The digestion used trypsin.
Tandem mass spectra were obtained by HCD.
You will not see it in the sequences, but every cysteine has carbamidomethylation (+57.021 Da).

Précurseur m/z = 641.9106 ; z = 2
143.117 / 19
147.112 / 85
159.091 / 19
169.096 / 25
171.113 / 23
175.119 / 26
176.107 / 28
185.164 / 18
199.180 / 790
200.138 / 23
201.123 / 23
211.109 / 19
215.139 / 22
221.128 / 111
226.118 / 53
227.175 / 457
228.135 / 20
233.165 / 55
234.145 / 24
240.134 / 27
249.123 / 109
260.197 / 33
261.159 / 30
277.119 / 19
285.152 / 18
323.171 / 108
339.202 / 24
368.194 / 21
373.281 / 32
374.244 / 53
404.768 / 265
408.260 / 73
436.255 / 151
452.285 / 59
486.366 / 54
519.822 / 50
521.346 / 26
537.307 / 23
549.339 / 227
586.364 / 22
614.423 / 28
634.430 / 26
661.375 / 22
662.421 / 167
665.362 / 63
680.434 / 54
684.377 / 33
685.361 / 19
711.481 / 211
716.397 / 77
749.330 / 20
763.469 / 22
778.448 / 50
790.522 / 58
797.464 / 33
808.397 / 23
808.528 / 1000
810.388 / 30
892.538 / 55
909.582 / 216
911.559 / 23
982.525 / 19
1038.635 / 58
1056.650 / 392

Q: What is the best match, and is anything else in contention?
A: {"IIFTPPQILLK": "99%"}

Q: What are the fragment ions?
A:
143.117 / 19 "?"
147.112 / 85 "y1"
159.091 / 19 "?"
169.096 / 25 "?"
171.113 / 23 "?"
175.119 / 26 "?"
176.107 / 28 "?"
185.164 / 18 "?"
199.180 / 790 "a2"
200.138 / 23 "?"
201.123 / 23 "?"
211.109 / 19 "?"
215.139 / 22 "?"
221.128 / 111 "internal FT-CO"
226.118 / 53 "internal PQ"
227.175 / 457 "b2"
228.135 / 20 "?"
233.165 / 55 "internal IF-CO"
234.145 / 24 "?"
240.134 / 27 "?"
249.123 / 109 "internal FT"
260.197 / 33 "y2"
261.159 / 30 "internal IF"
277.119 / 19 "?"
285.152 / 18 "?"
323.171 / 108 "internal PPQ"
339.202 / 24 "internal PQI"
368.194 / 21 "?"
373.281 / 32 "y3"
374.244 / 53 "b3"
404.768 / 265 "y7++"
408.260 / 73 "?"
436.255 / 151 "internal PPQI"
452.285 / 59 "internal PQIL"
486.366 / 54 "y4"
519.822 / 50 "y9-H2O++"
521.346 / 26 "?"
537.307 / 23 "?"
549.339 / 227 "internal PPQIL"
586.364 / 22 "?"
614.423 / 28 "y5"
634.430 / 26 "?"
661.375 / 22 "?"
662.421 / 167 "internal PPQILL"
665.362 / 63 "?"
680.434 / 54 "?"
684.377 / 33 "?"
685.361 / 19 "?"
711.481 / 211 "y6"
716.397 / 77 "?"
749.330 / 20 "?"
763.469 / 22 "?"
778.448 / 50 "?"
790.522 / 58 "?"
797.464 / 33 "b7"
808.397 / 23 "?"
808.528 / 1000 "y7"
810.388 / 30 "?"
892.538 / 55 "b8-H2O"
909.582 / 216 "y8"
911.559 / 23 "?"
982.525 / 19 "?"
1038.635 / 58 "y9-H2O"
1056.650 / 392 "y9"

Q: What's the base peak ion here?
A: The peak at m/z 808.528 comes from y7, that is, the last 7 residues (PPQILLK), charge 1+.

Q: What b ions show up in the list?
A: b2, b3 and b7.

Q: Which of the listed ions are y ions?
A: y1, y2, y3, y4, y5, y6, y7, y8 and y9.